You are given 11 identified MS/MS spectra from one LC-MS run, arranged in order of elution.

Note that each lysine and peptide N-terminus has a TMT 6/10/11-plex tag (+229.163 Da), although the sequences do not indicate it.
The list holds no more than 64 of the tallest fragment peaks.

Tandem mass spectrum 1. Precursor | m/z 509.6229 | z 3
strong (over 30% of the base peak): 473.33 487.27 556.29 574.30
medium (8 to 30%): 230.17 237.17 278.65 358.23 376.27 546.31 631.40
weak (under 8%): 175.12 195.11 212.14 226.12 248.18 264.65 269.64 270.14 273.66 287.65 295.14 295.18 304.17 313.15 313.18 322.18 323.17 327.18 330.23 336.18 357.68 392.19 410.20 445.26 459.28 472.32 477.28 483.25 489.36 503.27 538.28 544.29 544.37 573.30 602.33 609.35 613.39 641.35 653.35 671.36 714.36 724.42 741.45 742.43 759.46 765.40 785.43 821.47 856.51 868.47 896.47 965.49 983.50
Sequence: QESPPQSAPK
Est. probability: 0.99
Elemental formula: C61[13C]8H113N15[15N]2O21 | Protein: Transcription factor BTF3 (uncNacbeta, Q9VPR2)
Marked peaks: 195.11 [int. PP]; 226.12 [int. PQ]; 230.17 [tag ion]; 237.17 [y2 2+]; 295.14 [int. PQS-H2O]; 313.15 [int. PQS]; 323.17 [int. PPQ]; 330.23 [a1]; 358.23 [b1]; 376.27 [y1]; 410.20 [int. SPPQ]; 459.28 [a2]; 473.33 [y2]; 477.28 [y7 2+]; 487.27 [b2]; 544.37 [y3]; 546.31 [a3]; 556.29 [b3-H2O]; 574.30 [b3]; 613.39 [y4-H2O]; 631.40 [y4]; 653.35 [b4-H2O]; 671.36 [b4]; 741.45 [y5-H2O]; 742.43 [y5-NH3]; 759.46 [y5]; 856.51 [y6]; 868.47 [a6]; 896.47 [b6]; 965.49 [b7-H2O]; 983.50 [b7]

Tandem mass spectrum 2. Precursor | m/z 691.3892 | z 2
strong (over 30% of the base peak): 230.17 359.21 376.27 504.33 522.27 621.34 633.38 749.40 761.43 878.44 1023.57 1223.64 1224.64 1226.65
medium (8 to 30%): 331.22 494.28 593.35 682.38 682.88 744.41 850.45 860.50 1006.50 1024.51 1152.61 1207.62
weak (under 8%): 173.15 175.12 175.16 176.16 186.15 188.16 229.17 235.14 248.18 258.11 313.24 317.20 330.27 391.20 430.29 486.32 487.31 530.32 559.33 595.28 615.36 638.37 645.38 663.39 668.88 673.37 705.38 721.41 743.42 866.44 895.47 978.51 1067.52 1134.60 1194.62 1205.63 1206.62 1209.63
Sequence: EYVQEQK
Est. probability: 0.99
Elemental formula: C56[13C]8H102N12[15N]2O19 | Protein: Protein vav (Vav, Q9NHV9)
Marked peaks: 230.17 [tag ion]; 258.11 [int. QE]; 331.22 [a1]; 359.21 [b1]; 376.27 [y1]; 391.20 [int. YVQ]; 486.32 [y2-H2O]; 487.31 [y2-NH3]; 494.28 [a2]; 504.33 [y2]; 522.27 [b2]; 593.35 [a3]; 615.36 [y3-H2O]; 621.34 [b3]; 633.38 [y3]; 682.38 [prec-H2O 2+]; 682.88 [prec-NH3 2+]; 721.41 [a4]; 743.42 [y4-H2O]; 744.41 [y4-NH3]; 749.40 [b4]; 761.43 [y4]; 850.45 [a5]; 860.50 [y5]; 878.44 [b5]; 978.51 [a6]; 1006.50 [b6]; 1023.57 [y6]

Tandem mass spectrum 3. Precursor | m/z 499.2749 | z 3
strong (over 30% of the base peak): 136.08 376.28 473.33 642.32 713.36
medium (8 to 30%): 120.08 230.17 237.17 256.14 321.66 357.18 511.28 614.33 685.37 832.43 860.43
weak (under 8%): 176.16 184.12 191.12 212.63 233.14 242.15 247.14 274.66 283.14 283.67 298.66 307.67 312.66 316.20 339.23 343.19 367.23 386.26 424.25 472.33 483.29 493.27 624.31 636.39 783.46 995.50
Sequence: HGSMAFYPK
Est. probability: 0.99
Elemental formula: C64[13C]8H108N14[15N]2O16S
Marked peaks: 120.08 [Imm-F]; 136.08 [Imm-Y]; 184.12 [b1 2+]; 212.63 [b2 2+]; 230.17 [tag ion]; 237.17 [y2 2+]; 247.14 [b3-H2O 2+]; 256.14 [b3 2+]; 312.66 [b4-H2O 2+]; 321.66 [b4 2+]; 339.23 [a1]; 357.18 [b5 2+]; 367.23 [b1]; 376.28 [y1]; 424.25 [b2]; 473.33 [y2]; 483.29 [a3]; 493.27 [y6 2+]; 511.28 [b3]; 614.33 [a4]; 624.31 [b4-H2O]; 636.39 [y3]; 642.32 [b4]; 685.37 [a5]; 713.36 [b5]; 783.46 [y4]; 832.43 [a6]; 860.43 [b6]

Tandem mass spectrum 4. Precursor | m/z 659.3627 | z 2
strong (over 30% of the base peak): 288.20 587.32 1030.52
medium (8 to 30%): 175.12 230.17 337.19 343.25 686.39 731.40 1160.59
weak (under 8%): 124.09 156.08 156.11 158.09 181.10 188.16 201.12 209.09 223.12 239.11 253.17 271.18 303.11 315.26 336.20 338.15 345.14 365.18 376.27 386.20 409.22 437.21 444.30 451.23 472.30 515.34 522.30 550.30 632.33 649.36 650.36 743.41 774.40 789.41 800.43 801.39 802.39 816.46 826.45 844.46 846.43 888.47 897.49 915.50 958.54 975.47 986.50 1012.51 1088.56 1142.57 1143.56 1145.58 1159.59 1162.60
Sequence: LEDVGTADIR
Est. probability: 0.99
Elemental formula: C53[13C]4H97N14[15N]O20 | Protein: Tyrosine-protein phosphatase non-receptor type 9 (Ptpmeg2, Q9W323)
Marked peaks: 158.09 [y1-NH3]; 175.12 [y1]; 230.17 [tag ion]; 271.18 [y2-NH3]; 288.20 [y2]; 315.26 [a1]; 343.25 [b1]; 345.14 [int. GTAD]; 386.20 [y3-NH3]; 444.30 [a2]; 472.30 [b2]; 587.32 [b3]; 632.33 [y6]; 686.39 [b4]; 731.40 [y7]; 743.41 [b5]; 816.46 [a6]; 826.45 [b6-H2O]; 844.46 [b6]; 846.43 [y8]; 897.49 [b7-H2O]; 915.50 [b7]; 975.47 [y9]; 1012.51 [b8-H2O]; 1030.52 [b8]

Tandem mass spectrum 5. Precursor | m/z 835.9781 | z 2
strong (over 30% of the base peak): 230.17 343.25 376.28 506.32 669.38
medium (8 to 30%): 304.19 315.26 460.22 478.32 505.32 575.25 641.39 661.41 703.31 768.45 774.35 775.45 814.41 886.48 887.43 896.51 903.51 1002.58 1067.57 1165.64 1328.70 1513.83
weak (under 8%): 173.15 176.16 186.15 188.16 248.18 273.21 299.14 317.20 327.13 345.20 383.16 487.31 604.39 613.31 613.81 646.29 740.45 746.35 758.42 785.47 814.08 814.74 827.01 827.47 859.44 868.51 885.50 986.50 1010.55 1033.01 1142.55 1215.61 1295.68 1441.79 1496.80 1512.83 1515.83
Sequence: LYYVQNGVEK
Est. probability: 0.99
Elemental formula: C72[13C]8H125N15[15N]2O21
Marked peaks: 230.17 [tag ion]; 299.14 [int. YY-CO]; 315.26 [a1]; 327.13 [int. YY]; 343.25 [b1]; 376.28 [y1]; 478.32 [a2]; 487.31 [y2-H2O]; 505.32 [y2]; 506.32 [b2]; 604.39 [y3]; 641.39 [a3]; 661.41 [y4]; 669.38 [b3]; 740.45 [a4]; 758.42 [y5-NH3]; 768.45 [b4]; 775.45 [y5]; 827.47 [prec-NH3 2+]; 868.51 [a5]; 885.50 [y6-H2O]; 886.48 [y6-NH3]; 896.51 [b5]; 903.51 [y6]; 1002.58 [y7]; 1010.55 [b6]; 1067.57 [b7]; 1165.64 [y8]; 1295.68 [b9]; 1328.70 [y9]

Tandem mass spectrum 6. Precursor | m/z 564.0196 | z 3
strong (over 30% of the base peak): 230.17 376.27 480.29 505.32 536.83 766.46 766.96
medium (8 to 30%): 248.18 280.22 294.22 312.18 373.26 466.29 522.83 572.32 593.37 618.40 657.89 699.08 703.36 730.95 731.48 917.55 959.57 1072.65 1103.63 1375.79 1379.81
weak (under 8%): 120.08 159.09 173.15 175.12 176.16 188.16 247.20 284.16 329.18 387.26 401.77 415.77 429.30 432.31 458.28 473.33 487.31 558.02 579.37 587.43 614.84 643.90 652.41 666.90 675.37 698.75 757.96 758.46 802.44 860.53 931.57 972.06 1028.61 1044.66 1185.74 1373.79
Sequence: KWGELIEK
Est. probability: 0.99
Elemental formula: C71[13C]12H135N14[15N]3O19 | Protein: Syndapin, isoform C (Synd, A0A0B4KH28)
Marked peaks: 159.09 [Imm-W]; 230.17 [tag ion]; 294.22 [b1 2+]; 376.27 [y1]; 387.26 [b2 2+]; 415.77 [b3 2+]; 480.29 [b4 2+]; 487.31 [y2-H2O]; 505.32 [y2]; 536.83 [b5 2+]; 558.02 [prec-H2O 3+]; 587.43 [b1]; 593.37 [b6 2+]; 618.40 [y3]; 657.89 [b7 2+]; 731.48 [y4]; 860.53 [y5]; 917.55 [y6]; 931.57 [a4]; 959.57 [b4]; 1044.66 [a5]; 1072.65 [b5]; 1103.63 [y7]; 1185.74 [b6]

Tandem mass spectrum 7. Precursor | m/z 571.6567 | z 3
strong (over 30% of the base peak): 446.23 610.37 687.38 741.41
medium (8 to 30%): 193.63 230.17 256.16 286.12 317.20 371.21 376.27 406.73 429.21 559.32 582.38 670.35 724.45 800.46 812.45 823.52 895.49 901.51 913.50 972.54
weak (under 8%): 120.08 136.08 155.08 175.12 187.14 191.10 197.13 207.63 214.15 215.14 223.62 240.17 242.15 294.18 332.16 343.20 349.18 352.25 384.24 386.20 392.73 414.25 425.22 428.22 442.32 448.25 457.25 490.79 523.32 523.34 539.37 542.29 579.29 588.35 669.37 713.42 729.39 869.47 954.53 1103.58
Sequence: SPPVMATLQLPSSR
Est. probability: 0.99
Elemental formula: C72[13C]4H130N19[15N]O22S | Protein: Uncharacterized protein, isoform G (CG6239, M9NE59)
Marked peaks: 175.12 [y1]; 187.14 [int. TL-CO]; 197.13 [int. PV]; 214.15 [int. LQ-CO]; 215.14 [int. TL]; 223.62 [y4 2+]; 230.17 [tag ion]; 242.15 [int. LQ]; 294.18 [int. PPV]; 317.20 [b1]; 332.16 [y3-NH3]; 343.20 [int. TLQ]; 349.18 [y3]; 414.25 [b2]; 425.22 [int. PPVM]; 428.22 [y4-H2O]; 429.21 [y4-NH3]; 446.23 [y4]; 542.29 [y5-NH3]; 559.32 [y5]; 582.38 [a4]; 610.37 [b4]; 669.37 [y6-H2O]; 670.35 [y6-NH3]; 687.38 [y6]; 713.42 [a5]; 741.41 [b5]; 800.46 [y7]; 812.45 [b6]; 895.49 [b7-H2O]; 901.51 [y8]; 913.50 [b7]; 954.53 [y9-H2O]; 972.54 [y9]; 1103.58 [y10]

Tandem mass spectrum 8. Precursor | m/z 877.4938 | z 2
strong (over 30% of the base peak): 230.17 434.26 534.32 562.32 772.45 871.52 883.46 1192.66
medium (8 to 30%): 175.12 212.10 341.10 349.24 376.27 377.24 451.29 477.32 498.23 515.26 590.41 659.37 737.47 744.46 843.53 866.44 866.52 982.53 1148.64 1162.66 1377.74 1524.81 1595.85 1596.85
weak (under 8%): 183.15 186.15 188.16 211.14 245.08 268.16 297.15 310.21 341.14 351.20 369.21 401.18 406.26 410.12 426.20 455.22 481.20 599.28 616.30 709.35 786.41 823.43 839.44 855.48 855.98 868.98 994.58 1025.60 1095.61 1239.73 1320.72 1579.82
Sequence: FGQPIVPGLTPNER
Est. probability: 0.99
Elemental formula: C77[13C]4H129N20[15N]O22
Marked peaks: 175.12 [y1]; 183.15 [int. PI-CO]; 211.14 [int. PI]; 212.10 [int. PN]; 230.17 [tag ion]; 268.16 [int. PGL]; 310.21 [int. PIV]; 341.14 [int. PNE]; 349.24 [a1]; 369.21 [int. PGLT]; 377.24 [b1]; 401.18 [y3-NH3]; 406.26 [a2]; 434.26 [b2]; 498.23 [y4-NH3]; 515.26 [y4]; 534.32 [a3]; 562.32 [b3]; 599.28 [y5-NH3]; 616.30 [y5]; 659.37 [b4]; 744.46 [a5]; 772.45 [b5]; 786.41 [y7]; 843.53 [a6]; 866.44 [y8-NH3]; 868.98 [prec-NH3 2+]; 871.52 [b6]; 883.46 [y8]; 982.53 [y9]; 1025.60 [b8]; 1095.61 [y10]; 1192.66 [y11]; 1239.73 [b10]; 1320.72 [y12]; 1377.74 [y13]

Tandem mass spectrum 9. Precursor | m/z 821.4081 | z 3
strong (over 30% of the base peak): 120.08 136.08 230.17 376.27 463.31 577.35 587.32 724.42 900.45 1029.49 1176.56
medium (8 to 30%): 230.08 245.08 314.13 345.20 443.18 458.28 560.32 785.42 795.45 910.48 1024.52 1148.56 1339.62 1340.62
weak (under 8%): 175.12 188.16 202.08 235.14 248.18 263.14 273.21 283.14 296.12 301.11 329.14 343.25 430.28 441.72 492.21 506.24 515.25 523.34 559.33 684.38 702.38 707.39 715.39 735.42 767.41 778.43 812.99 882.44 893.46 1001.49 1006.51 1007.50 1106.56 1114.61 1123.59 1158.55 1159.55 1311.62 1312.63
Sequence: DIEPTDEFYVNDAFNSK
Est. probability: 0.99
Elemental formula: C105[13C]8H166N22[15N]2O37
Marked peaks: 120.08 [Imm-F]; 136.08 [Imm-Y]; 202.08 [int. NS]; 230.08 [int. ND]; 230.17 [tag ion]; 235.14 [int. YV-CO]; 245.08 [int. DE]; 263.14 [int. YV]; 296.12 [int. PTD-H2O]; 301.11 [int. NDA]; 314.13 [int. PTD]; 329.14 [int. VND]; 345.20 [b1]; 376.27 [y1]; 430.28 [a2]; 443.18 [int. EPTD]; 458.28 [b2]; 463.31 [y2]; 492.21 [int. YVND]; 559.33 [a3]; 560.32 [y3-NH3]; 577.35 [y3]; 587.32 [b3]; 684.38 [b4]; 707.39 [y4-NH3]; 724.42 [y4]; 767.41 [b5-H2O]; 778.43 [y5-NH3]; 785.42 [b5]; 795.45 [y5]; 882.44 [b6-H2O]; 893.46 [y6-NH3]; 900.45 [b6]; 910.48 [y6]; 1001.49 [a7]; 1006.51 [y7-H2O]; 1007.50 [y7-NH3]; 1024.52 [y7]; 1029.49 [b7]; 1106.56 [y8-NH3]; 1123.59 [y8]; 1148.56 [a8]; 1158.55 [b8-H2O]; 1159.55 [b8-H2O isotope]; 1176.56 [b8]; 1311.62 [a9]; 1312.63 [a9 isotope]; 1339.62 [b9]; 1340.62 [b9 isotope]

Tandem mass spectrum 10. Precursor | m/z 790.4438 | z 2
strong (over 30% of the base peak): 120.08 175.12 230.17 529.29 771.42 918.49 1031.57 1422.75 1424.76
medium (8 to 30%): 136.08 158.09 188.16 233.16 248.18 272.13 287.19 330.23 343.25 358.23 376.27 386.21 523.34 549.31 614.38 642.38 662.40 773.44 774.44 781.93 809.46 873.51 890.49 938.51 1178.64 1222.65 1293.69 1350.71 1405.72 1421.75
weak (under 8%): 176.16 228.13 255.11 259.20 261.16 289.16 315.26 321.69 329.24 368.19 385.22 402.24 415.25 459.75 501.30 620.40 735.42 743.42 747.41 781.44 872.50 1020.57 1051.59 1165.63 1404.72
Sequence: GAGNLEFIFLNR
Est. probability: 0.99
Elemental formula: C70[13C]4H115N18[15N]O19
Marked peaks: 120.08 [Imm-F]; 158.09 [y1-NH3]; 175.12 [y1]; 228.13 [int. NL]; 230.17 [tag ion]; 233.16 [int. FI-CO]; 259.20 [a1]; 261.16 [int. FI]; 272.13 [y2-NH3]; 287.19 [b1]; 289.16 [y2]; 330.23 [a2]; 358.23 [b2]; 385.22 [y3-NH3]; 402.24 [y3]; 415.25 [b3]; 501.30 [a4]; 529.29 [b4]; 549.31 [y4]; 614.38 [a5]; 642.38 [b5]; 662.40 [y5]; 743.42 [a6]; 771.42 [b6]; 781.44 [prec-H2O 2+]; 781.93 [prec-NH3 2+]; 809.46 [y6]; 890.49 [a7]; 918.49 [b7]; 938.51 [y7]; 1031.57 [b8]; 1051.59 [y8]; 1165.63 [y9]; 1178.64 [b9]; 1222.65 [y10]; 1293.69 [y11]

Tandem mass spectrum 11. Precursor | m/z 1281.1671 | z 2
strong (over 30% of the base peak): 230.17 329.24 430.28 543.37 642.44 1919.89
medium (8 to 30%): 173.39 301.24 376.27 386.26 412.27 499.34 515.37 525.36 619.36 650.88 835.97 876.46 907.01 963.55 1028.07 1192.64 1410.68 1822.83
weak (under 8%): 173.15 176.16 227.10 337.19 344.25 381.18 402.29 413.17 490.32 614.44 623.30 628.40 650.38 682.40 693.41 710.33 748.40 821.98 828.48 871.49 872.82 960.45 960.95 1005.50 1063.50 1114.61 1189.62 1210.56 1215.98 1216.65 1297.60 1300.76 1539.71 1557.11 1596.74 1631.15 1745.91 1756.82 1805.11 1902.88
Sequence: VTIVPPEGELSFGYGFRPGFY
Est. probability: 0.99
Elemental formula: C121[13C]4H178N25[15N]O32 | Protein: Ejaculatory bulb-specific protein 2 (EbpII, Q23982)
Marked peaks: 227.10 [int. PE]; 230.17 [tag ion]; 301.24 [a1]; 329.24 [b1]; 381.18 [int. PPEG]; 402.29 [a2]; 412.27 [b2-H2O]; 413.17 [int. PEGE]; 430.28 [b2]; 515.37 [a3]; 525.36 [b3-H2O]; 543.37 [b3]; 614.44 [a4]; 623.30 [int. PPEGEL]; 642.44 [b4]; 960.45 [y17 2+]; 960.95 [y17 2+ isotope]; 1063.50 [y9]; 1210.56 [y10]; 1297.60 [y11]; 1410.68 [y12]; 1539.71 [y13]; 1596.74 [y14]; 1822.83 [y16]; 1902.88 [y17-NH3]; 1919.89 [y17]

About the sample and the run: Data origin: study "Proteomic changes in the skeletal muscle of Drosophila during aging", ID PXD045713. The sample was prepared from Drosophila melanogaster. The sample: run type: fraction series; strain: w1118; material: thorax (skeletal muscle), male; mixed conditions: age 1 week and 8 weeks; fraction: 4. Protease used: trypsin. Instrument and fragmentation method: Orbitrap Fusion, HCD.